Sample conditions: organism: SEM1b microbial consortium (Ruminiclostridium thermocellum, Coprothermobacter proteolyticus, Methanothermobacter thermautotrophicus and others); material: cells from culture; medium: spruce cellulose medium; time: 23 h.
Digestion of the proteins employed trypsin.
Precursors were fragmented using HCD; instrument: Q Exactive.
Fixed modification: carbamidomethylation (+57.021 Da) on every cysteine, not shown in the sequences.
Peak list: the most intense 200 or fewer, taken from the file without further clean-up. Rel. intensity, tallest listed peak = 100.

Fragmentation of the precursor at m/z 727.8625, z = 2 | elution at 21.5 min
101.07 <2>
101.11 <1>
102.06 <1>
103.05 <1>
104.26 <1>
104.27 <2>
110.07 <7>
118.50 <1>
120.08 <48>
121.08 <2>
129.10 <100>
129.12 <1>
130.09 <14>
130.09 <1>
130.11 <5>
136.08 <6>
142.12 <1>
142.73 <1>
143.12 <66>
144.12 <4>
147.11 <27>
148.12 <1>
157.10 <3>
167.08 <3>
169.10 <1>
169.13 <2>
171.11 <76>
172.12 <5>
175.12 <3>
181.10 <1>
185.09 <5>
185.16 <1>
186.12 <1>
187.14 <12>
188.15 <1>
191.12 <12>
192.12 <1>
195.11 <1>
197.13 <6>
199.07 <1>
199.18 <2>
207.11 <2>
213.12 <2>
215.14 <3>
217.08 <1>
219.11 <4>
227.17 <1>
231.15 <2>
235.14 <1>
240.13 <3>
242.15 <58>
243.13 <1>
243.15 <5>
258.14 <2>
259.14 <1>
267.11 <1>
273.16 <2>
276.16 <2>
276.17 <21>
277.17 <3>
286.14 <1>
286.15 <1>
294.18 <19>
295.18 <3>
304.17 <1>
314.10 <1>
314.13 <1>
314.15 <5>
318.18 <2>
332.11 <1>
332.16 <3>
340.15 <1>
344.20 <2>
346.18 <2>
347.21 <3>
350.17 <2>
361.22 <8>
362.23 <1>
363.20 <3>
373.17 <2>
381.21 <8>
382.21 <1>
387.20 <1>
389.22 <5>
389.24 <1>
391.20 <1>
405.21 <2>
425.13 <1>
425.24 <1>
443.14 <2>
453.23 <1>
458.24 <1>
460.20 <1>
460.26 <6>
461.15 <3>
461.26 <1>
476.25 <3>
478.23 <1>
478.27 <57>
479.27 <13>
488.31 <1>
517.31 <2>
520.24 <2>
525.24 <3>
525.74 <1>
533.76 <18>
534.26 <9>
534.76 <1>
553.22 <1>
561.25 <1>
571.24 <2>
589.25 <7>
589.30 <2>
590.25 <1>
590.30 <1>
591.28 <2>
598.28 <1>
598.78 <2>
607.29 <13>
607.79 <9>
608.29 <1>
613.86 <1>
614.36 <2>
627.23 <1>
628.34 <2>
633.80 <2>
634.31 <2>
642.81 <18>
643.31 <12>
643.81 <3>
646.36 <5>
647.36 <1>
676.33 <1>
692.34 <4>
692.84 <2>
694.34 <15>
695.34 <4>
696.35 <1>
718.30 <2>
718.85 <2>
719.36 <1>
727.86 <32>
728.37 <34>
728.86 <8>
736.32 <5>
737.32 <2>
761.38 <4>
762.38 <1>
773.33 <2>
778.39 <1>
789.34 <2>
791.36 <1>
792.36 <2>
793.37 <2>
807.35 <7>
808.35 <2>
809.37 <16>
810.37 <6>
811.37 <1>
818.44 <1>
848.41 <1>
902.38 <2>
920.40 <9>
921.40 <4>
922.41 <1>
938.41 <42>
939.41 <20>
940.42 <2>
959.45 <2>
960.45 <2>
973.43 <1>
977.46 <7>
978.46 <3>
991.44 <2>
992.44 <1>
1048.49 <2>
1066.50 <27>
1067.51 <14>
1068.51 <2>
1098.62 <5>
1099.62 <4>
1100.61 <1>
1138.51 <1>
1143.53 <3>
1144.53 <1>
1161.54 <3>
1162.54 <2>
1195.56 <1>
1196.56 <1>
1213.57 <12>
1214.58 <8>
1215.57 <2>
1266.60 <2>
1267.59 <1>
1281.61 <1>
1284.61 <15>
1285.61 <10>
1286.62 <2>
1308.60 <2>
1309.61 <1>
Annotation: 147.11: y1 +K; 294.18: y2 +F; 381.21: y3 +S; 478.27: y4 +P; 694.34: y6 +SE; 809.37: y7 +D; 938.41: y8 +E; 1066.50: y9 +K; 533.76: y9^2+; 1213.57: y10 +F; 607.29: y10^2+; 1284.61: y11 +A; 642.81: y11^2+; 692.34: y12^2+ +V; 171.11: b2 +AV; 242.15: b3 +A; 389.22: b4 +F; 517.31: b5 +K; 646.36: b6 +E; 761.38: b7 +D; 848.41: b8 +S; 977.46: b9 +E; 1161.54: b11 +PS; 1308.60: b12 +F; 129.10: y1-18; 130.09: y1-17; 276.17: y2-18; 363.20: y3-18; 460.26: y4-18; 589.30: y5-18; 676.33: y6-18; 791.36: y7-18; 920.40: y8-18; 1048.49: y9-18; 525.24: y9-17^2+; 1195.56: y10-18; 1196.56: y10-17; 598.28: y10-18^2+; 1266.60: y11-18; 633.80: y11-18^2+; 628.34: b6-18; 959.45: b9-18; 1143.53: b11-18; 143.12: a2; 361.22: a4; 718.85: parent-18^2+; 727.86: parent^2+; 157.10: int. PS-28; 167.08: int. PS-18; 185.09: int. PS; 191.12: int. AF-28; 199.07: int. SE-18; 217.08: int. SE; 219.11: int. AF; 240.13: int. KE-18; 258.14: int. KE; 314.10: int. EDS-18; 314.13: int. SEP; 314.15: int. PSF-18; 318.18: int. VAF; 332.11: int. EDS; 332.16: int. PSF; 347.21: int. AFK; 373.17: int. KED; 387.20: int. FKE-18; 405.21: int. FKE; 460.20: int. KEDS; 461.15: int. EDSE; 476.25: int. AFKE; 520.24: int. FKED; 101.11: imm(K); 102.06: imm(E); 120.08: imm(F); 121.08: imm(F) isotope; 144.12: a2 isotope; 148.12: y1 isotope; 172.12: b2 isotope; 192.12: int. AF-28 isotope; 243.15: b3 isotope; 277.17: y2-18 isotope; 295.18: y2 isotope; 362.23: a4 isotope; 382.21: y3 isotope; 461.26: y4-18 isotope; 479.27: y4 isotope; 525.74: y9-17^2+ isotope; 534.26: y9^2+ isotope; 534.76: y9^2+ 2nd isotope; 590.30: y5-18 isotope; 607.79: y10^2+ isotope; 608.29: y10^2+ 2nd isotope; 634.31: y11-18^2+ isotope; 643.31: y11^2+ isotope; 643.81: y11^2+ 2nd isotope; 647.36: b6 isotope; 692.84: y12^2+ isotope; 695.34: y6 isotope; 696.35: y6 2nd isotope; 719.36: parent-18^2+ isotope; 728.37: parent^2+ isotope; 728.86: parent^2+ 2nd isotope; 762.38: b7 isotope; 810.37: y7 isotope; 811.37: y7 2nd isotope; 921.40: y8-18 isotope; 922.41: y8-18 2nd isotope; 939.41: y8 isotope; 940.42: y8 2nd isotope; 960.45: b9-18 isotope; 978.46: b9 isotope; 1067.51: y9 isotope; 1068.51: y9 2nd isotope; 1144.53: b11-18 isotope; 1162.54: b11 isotope; 1214.58: y10 isotope; 1215.57: y10 2nd isotope; 1267.59: y11-18 isotope; 1285.61: y11 isotope; 1286.62: y11 2nd isotope; 1309.61: b12 isotope
Assignment: AVAFKEDSEPSFK (near certain, 99%)
Modifications: none
Formula: C66H99N15O22
Theoretical neutral mass: 1453.7089 Da
Share of listed intensity explained: 87%
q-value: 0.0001
Residues the ladder does not order: none